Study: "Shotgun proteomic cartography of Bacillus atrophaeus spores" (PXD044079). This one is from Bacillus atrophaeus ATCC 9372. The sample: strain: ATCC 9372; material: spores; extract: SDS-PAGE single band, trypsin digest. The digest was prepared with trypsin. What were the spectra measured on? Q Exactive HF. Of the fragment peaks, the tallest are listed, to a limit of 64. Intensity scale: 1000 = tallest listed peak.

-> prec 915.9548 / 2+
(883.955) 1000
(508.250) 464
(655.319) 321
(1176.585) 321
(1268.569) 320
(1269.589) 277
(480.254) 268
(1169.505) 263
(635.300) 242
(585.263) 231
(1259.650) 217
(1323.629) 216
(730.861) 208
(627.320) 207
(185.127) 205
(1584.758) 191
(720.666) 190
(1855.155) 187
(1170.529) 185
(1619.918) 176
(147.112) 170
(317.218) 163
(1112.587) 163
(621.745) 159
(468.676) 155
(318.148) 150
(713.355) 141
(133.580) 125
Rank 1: AIADHFGQEEAVVM[Oxidation]AVK
Confidence: confident
Alternative assignments: -
PTMs: oxidation on M14
Molecular formula: C80H127N21O26S
Monoisotopic mass: 1829.8982 Da
Intensity explained: 68%
Bond coverage: 8 of 16
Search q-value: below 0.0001
Protein match: beta-N-acetylhexosaminidase (BATR1942_19470, A0ABM5M3L6)
Species: Bacillus atrophaeus
Stretches of unproven order: A1-I2, A3-D4, G7-A11, V13-M14, A15-V16
Peak annotations:
147.112 y1
185.127 b2
317.218 y3
318.148 internal VM[Oxidation]A
480.254 a5
508.250 b5
585.263 b11^2
627.320 a6
655.319 b6
730.861 y13^2
883.955 prec-64^2
1112.587 y11-64
1169.505 b11
1176.585 y11
1259.650 y12-64
1268.569 b12